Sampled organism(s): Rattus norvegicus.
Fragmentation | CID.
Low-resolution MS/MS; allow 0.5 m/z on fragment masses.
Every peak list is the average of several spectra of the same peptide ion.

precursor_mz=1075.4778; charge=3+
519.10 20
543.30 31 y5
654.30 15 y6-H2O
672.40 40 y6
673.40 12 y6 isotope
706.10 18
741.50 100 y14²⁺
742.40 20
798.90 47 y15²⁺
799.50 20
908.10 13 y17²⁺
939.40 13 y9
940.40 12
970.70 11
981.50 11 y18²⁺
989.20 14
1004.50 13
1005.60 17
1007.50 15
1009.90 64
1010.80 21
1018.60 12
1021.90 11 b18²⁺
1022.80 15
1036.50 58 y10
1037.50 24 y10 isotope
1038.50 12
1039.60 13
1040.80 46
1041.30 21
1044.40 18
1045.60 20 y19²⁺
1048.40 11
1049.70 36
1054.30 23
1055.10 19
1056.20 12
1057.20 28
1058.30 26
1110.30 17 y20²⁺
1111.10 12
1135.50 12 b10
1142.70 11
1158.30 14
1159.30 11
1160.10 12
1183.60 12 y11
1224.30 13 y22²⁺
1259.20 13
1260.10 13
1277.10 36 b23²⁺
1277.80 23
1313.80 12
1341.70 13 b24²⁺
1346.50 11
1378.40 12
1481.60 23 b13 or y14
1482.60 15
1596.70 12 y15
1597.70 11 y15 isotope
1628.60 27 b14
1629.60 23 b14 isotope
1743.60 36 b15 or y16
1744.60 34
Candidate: NPANYFAEVEQM[+15.9949]AFDPSNM[+15.9949]PPGIEPSPDK
Reliability: 0.99
Mods: oxidation on M12 and oxidation on M19
Calculated monoisotopic mass: 3223.4114 Da
Cleavages seen: 12 of 28
Protein match: Catalase (Cat, P04762)
Protein positions: 321-349
Order not fixed by the main ion series: N1-A7, E8-V9, A13-F14, P16-N18, P21-I23, P25-K29